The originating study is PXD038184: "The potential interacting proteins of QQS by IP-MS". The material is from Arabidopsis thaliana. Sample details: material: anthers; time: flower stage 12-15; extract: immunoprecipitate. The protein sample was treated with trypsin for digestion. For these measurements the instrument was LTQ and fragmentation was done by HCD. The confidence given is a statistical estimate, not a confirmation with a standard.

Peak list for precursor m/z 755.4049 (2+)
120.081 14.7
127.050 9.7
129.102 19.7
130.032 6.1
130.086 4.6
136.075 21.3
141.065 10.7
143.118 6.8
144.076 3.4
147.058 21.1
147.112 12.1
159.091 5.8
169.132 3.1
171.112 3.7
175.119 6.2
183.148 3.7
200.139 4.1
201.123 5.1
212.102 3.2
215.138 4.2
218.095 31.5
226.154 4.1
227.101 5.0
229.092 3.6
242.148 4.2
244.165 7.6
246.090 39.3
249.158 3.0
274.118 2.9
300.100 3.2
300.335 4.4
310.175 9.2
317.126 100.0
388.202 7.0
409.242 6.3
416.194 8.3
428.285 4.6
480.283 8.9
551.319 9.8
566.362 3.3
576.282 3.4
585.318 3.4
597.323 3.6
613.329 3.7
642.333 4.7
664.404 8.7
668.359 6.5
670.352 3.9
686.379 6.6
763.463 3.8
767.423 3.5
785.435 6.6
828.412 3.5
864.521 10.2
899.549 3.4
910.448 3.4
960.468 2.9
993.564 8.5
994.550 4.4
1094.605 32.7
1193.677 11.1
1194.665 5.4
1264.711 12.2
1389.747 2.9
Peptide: C[Propionamide]AAVTETVLAAVYK
Match probability: 0.70
Observed mass: 1508.795 Da
Peak identities:
- 129.102: y1-18
- 130.086: y1-17
- 136.075: imm(Y)
- 143.118: int(AV-28)
- 147.058: a1
- 147.112: y1
- 171.112: int(AV)
- 201.123: int(VT)
- 218.095: a2
- 242.148: int(AAV)
- 246.090: b2
- 310.175: y2
- 317.126: b3
- 388.202: a4
- 409.242: y3
- 416.194: b4
- 480.283: y4
- 551.319: y5
- 664.404: y6
- 763.463: y7
- 864.521: y8
- 993.564: y9
- 1094.605: y10
- 1193.677: y11
- 1264.711: y12